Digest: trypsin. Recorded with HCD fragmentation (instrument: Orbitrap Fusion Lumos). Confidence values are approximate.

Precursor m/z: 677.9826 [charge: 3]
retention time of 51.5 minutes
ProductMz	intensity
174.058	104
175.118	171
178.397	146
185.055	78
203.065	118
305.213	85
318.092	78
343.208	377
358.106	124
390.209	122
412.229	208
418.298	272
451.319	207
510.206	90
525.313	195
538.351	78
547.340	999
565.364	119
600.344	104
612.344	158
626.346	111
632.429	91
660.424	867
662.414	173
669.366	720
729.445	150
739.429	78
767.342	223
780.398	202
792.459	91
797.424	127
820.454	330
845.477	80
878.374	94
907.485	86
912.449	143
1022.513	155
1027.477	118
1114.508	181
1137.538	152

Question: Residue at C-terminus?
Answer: R, that is, arginine.

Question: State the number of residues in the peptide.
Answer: Length: 15 residues.

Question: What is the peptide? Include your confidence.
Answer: (tmtpro)-LELC(cam)SDDQGSLS(ph)PAR, secure, 99%

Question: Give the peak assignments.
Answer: 175.118 is y1, 185.055 is int(SD-H2O), 203.065 is int(SD), 305.213 is tag ion, 318.092 is int(SDD), 343.208 is y3, 412.229 is y4-H3PO4, 418.298 is b1, 510.206 is y4, 525.313 is y5-H3PO4, 547.340 is b2, 612.344 is y6-H3PO4, 632.429 is a3, 660.424 is b3, 669.366 is y7-H3PO4, 767.342 is y7, 792.459 is a4, 797.424 is y8-H3PO4, 820.454 is b4, 878.374 is y8-NH3, 907.485 is b5, 912.449 is y9-H3PO4, 1022.513 is b6, 1027.477 is y10-H3PO4, 1114.508 is y11-H3PO4, 1137.538 is b7

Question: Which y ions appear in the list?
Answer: y1, y3, y4 and y7.

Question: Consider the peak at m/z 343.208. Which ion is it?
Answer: The ion at m/z 343.208 is y3, corresponding to the last 3 residues (PAR), charge 1+.